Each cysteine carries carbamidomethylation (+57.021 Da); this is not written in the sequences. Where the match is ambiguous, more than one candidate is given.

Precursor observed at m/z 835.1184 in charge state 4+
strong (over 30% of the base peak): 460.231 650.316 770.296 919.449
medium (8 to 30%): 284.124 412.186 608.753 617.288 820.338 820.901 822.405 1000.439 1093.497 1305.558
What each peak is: [(284.124, "internal-PGE"), (412.186, "internal-PGEQ"), (460.231, "y8^2"), (608.753, "b11-18^2"), (820.338, "b7"), (822.405, "y7"), (919.449, "y8"), (1000.439, "b9-18"), (1093.497, "y10"), (1305.558, "b12")]
Rank 1: EFHHGPDPTDTAPGEQDQDVASSPPESSFQK, 0.60
Neutral mass: 3336.444 Da

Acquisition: Sample species: Mus musculus. The sample: strain: GAN-KP gastric cancer cells; material: extracellular vesicles from conditioned medium. The peptides result from digestion with trypsin. Instrument | Q Exactive.